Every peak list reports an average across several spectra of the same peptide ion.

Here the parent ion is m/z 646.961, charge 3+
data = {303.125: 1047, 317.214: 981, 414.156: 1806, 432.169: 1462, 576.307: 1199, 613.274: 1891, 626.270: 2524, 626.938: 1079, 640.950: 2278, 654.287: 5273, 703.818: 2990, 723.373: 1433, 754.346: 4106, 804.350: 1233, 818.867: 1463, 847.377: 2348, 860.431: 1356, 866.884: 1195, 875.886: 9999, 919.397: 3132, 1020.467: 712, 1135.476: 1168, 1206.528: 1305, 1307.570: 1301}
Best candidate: TSGGETVTADC[Carbamidomethyl]HFVC[Carbamidomethyl]IGK (99%)
Mods: carbamidomethylation on C11 and carbamidomethylation on C15
Bond coverage: 14 of 17
Assignments: 303.125: b4, 317.214: y3, 414.156: b5-18, 432.169: b5, 576.307: y5, 613.274: y17(3+), 640.950: parent-18(3+), 654.287: y11(2+), 703.818: y12(2+), 723.373: y6, 754.346: y13(2+), 804.350: b9, 818.867: y14(2+), 847.377: y15(2+), 860.431: y7, 866.884: y16-18(2+), 875.886: y16(2+), 919.397: b10, 1020.467: y8, 1135.476: y9, 1206.528: y10, 1307.570: y11

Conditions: The sample was sourced from Zea mays. Precursor fragmentation: CID.